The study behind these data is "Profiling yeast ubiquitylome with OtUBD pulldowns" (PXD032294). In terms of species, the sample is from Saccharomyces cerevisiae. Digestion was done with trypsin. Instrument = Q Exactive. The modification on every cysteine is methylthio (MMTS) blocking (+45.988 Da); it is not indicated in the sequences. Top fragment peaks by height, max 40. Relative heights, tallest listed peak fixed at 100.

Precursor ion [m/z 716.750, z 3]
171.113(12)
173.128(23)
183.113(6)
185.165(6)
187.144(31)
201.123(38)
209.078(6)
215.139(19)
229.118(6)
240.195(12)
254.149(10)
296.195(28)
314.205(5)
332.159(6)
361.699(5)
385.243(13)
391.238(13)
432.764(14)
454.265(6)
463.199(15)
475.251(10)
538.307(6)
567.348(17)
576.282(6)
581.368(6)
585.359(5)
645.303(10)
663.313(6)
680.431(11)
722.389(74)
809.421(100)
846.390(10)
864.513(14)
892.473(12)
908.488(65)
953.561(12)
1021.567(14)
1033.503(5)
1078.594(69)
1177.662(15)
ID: VTLASILTTAVGLVSPSFMLK
Reliability: near certain
Mods: none; Chemical formula: C99H170N22O28S; Intensity explained: 83%; Organism: Saccharomyces cerevisiae; Stretches of unproven order: V1-T2, S5-I6, L7-A10, P16-S17, M19-K21
Interpreted peaks:
171.113(12) "internal AV"
173.128(23) "a2"
183.113(6) "b2-H2O"
185.165(6) "n/a"
187.144(31) "internal TL-CO"
201.123(38) "b2"
209.078(6) "n/a"
215.139(19) "internal TL"
229.118(6) "n/a"
240.195(12) "n/a"
254.149(10) "n/a"
296.195(28) "b3-H2O"
314.205(5) "b3"
332.159(6) "internal PSF"
361.699(5) "y6²⁺"
385.243(13) "b4"
391.238(13) "y3"
432.764(14) "n/a"
454.265(6) "b5-H2O"
463.199(15) "internal PSFM"
475.251(10) "n/a"
538.307(6) "y4"
567.348(17) "b6-H2O"
576.282(6) "internal PSFML"
581.368(6) "n/a"
585.359(5) "b6"
645.303(10) "n/a"
663.313(6) "n/a"
680.431(11) "b7-H2O"
722.389(74) "y6"
809.421(100) "y7"
846.390(10) "n/a"
864.513(14) "n/a"
892.473(12) "n/a"
908.488(65) "y8"
953.561(12) "b10-H2O"
1021.567(14) "y9"
1033.503(5) "n/a"
1078.594(69) "y10"
1177.662(15) "y11"